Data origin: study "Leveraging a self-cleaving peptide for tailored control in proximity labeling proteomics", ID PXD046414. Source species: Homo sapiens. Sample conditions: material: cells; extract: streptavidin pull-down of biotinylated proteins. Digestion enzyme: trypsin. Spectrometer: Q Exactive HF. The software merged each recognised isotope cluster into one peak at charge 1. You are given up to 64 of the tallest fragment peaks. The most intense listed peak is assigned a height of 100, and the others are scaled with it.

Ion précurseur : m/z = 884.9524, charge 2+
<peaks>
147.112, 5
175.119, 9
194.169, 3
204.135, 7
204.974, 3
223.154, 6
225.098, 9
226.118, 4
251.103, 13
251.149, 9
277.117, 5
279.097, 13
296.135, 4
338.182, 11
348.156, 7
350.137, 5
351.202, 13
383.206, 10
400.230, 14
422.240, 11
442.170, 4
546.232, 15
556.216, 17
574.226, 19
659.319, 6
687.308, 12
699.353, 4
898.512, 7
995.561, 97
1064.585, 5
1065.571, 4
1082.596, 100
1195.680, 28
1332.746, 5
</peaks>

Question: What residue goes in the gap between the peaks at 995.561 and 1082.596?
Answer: The interval measures 87.035 and matches serine (S), residue mass 87.032.

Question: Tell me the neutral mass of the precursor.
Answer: Subtract 1.00728 from the m/z and multiply the result by 2: 1767.890 Da.

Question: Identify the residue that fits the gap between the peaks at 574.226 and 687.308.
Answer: The distance between the peaks is 113.082, which fits the residue mass of leucine or isoleucine (L/I), 113.084.

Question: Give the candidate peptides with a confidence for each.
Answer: DYASHLSPGSIIQPQR 99%

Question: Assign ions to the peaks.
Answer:
175.119	y(1)
400.230	y(3)
898.512	y(8)
995.561	y(9)
1082.596	y(10)
1195.680	y(11)
1332.746	y(12)
279.097	b(2)
350.137	b(3)
574.226	b(5)
687.308	b(6)
383.206	y(3)-17
1064.585	y(10)-18
1065.571	y(10)-17
556.216	b(5)-18
251.103	a(2)
546.232	a(5)
659.319	a(6)
223.154	internal HL-28
225.098	internal SH
226.118	internal QP
251.149	internal HL
296.135	internal ASH
338.182	internal SHL

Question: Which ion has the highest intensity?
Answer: m/z 1082.596, ion y(10), the last 10 residues (SPGSIIQPQR), charge 1+.

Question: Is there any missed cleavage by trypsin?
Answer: Zero missed sites.

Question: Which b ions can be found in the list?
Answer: b2, b3, b5 and b6.

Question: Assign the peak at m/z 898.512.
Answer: It is y(8) at m/z 898.512: the last 8 residues (GSIIQPQR), charge 1+.